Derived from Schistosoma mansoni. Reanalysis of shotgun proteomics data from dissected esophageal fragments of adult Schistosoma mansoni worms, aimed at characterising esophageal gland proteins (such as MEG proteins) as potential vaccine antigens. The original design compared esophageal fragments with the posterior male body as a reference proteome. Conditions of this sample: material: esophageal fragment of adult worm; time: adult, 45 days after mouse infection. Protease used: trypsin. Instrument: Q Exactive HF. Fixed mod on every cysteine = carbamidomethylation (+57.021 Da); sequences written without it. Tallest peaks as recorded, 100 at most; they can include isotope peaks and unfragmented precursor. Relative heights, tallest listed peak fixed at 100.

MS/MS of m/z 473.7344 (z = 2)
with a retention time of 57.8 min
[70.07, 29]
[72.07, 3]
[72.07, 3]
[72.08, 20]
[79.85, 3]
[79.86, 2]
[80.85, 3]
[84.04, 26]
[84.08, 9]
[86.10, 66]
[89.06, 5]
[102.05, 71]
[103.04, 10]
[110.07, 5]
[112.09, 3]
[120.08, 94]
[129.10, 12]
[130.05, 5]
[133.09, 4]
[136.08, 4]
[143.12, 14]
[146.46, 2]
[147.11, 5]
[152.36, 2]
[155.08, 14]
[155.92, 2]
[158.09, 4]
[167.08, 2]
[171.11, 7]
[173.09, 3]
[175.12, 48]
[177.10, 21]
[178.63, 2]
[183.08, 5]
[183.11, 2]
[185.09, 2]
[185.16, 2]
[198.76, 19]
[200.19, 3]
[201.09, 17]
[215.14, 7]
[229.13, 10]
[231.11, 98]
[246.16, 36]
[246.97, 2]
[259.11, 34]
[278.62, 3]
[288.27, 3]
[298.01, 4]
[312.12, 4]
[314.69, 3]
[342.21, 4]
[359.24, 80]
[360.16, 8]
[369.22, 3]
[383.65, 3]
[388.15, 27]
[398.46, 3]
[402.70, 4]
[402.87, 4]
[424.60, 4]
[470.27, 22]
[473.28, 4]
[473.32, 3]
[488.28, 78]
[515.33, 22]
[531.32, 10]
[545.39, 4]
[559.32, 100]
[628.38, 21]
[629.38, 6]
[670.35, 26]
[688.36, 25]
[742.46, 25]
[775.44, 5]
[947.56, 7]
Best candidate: (-17.03)-QFEAELAR
Confidence: firm, 99%
Mods: cyclisation to pyroglutamate on the N-terminus | Chemical formula: C42H63N11O14 | Calculated monoisotopic mass: 945.4556 Da | Mass error: -1.4 ppm | Share of listed intensity explained: 71% | Source protein: Putative merlin/moesin/ezrin/radixin (G4VND1) | Location: 432-439 | Neutral mass: 945.454 Da
Fragment assignments:
- 84.04: a1
- 86.10: L/I immonium
- 102.05: E immonium
- 112.09: R-NH3 immonium
- 120.08: F immonium
- 158.09: y1-NH3
- 173.09: internal EA-CO
- 175.12: y1
- 183.08: internal EA-H2O
- 201.09: internal EA
- 229.13: y2-NH3
- 231.11: a2
- 246.16: y2
- 259.11: b2
- 342.21: y3-NH3
- 359.24: y3
- 360.16: a3
- 388.15: b3
- 470.27: y4-H2O
- 488.28: y4
- 559.32: y5
- 670.35: y6-H2O
- 688.36: y6